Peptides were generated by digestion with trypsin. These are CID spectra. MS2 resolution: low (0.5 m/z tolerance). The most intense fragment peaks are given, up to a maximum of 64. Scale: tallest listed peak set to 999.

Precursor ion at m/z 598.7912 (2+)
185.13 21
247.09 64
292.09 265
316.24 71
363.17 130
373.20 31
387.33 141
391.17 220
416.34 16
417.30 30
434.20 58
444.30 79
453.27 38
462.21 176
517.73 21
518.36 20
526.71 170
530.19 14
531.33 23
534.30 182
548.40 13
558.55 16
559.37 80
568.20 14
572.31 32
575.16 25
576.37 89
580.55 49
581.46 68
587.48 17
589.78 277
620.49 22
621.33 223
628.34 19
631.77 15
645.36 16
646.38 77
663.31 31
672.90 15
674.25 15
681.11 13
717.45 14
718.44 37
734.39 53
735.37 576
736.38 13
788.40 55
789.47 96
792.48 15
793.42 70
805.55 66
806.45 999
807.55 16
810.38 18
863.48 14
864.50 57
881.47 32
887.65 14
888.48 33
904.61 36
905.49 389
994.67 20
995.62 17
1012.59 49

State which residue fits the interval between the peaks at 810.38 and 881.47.
The residue mass of alanine (A) is 71.04, which matches the gap of 71.09.

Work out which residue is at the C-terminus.
R, that is, arginine.

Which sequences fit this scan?
SGFVANSFAMR(+10), 99%

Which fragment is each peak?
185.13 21 y1
247.09 64 ?
292.09 265 b3
316.24 71 y2
363.17 130 a4
373.20 31 b4-H2O
387.33 141 y3
391.17 220 b4
416.34 16 ?
417.30 30 ?
434.20 58 ?
444.30 79 ?
453.27 38 y8^2+
462.21 176 b5
517.73 21 ?
518.36 20 ?
526.71 170 y9^2+
530.19 14 ?
531.33 23 ?
534.30 182 y4
548.40 13 ?
558.55 16 ?
559.37 80 b6-NH3
568.20 14 ?
572.31 32 ?
575.16 25 ?
576.37 89 b6
580.55 49 ?
581.46 68 ?
587.48 17 ?
589.78 277 parent-H2O^2+
620.49 22 ?
621.33 223 y5
628.34 19 ?
631.77 15 ?
645.36 16 ?
646.38 77 b7-NH3
663.31 31 b7
672.90 15 ?
674.25 15 ?
681.11 13 ?
717.45 14 ?
718.44 37 y6-NH3
734.39 53 ?
735.37 576 y6
736.38 13 y6 iso1
788.40 55 y7-H2O
789.47 96 y7-NH3
792.48 15 ?
793.42 70 b8-NH3
805.55 66 ?
806.45 999 y7
807.55 16 y7 iso1
810.38 18 b8
863.48 14 ?
864.50 57 b9-NH3
881.47 32 b9
887.65 14 ?
888.48 33 y8-NH3
904.61 36 ?
905.49 389 y8
994.67 20 ?
995.62 17 ?
1012.59 49 b10